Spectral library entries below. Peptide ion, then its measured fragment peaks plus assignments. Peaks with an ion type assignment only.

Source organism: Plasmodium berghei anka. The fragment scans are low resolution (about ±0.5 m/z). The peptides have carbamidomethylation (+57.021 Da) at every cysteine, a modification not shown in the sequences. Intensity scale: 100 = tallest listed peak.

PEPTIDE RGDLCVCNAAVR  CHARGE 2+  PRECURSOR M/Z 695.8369
129.15	19 a1
157.08	13 y1-H2O
175.14	100 y1
257.15	35 y2-NH3
312.13	18 b3-NH3
329.18	74 b3
351.11	16 b6++
442.25	11 b4
523.75	35 b9++
602.13	19 b5
673.28	19 a6 or y6-NH3
684.33	13 b6-NH3
690.20	16 y6
701.19	27 b6
789.31	19 y7
861.26	18 b7
949.43	23 y8
975.35	29 b8
1029.33	10 b9-NH3
1046.32	22 b9
1062.40	93 y9
1063.34	22 y9 isotope
1089.41	28 a10
1100.31	22 b10-NH3
1117.35	47 b10
1118.35	14 b10 isotope
1177.51	13 y10
1216.47	27 b11
1234.46	46 y11
1235.43	12 y11 isotope
Confidence: 99%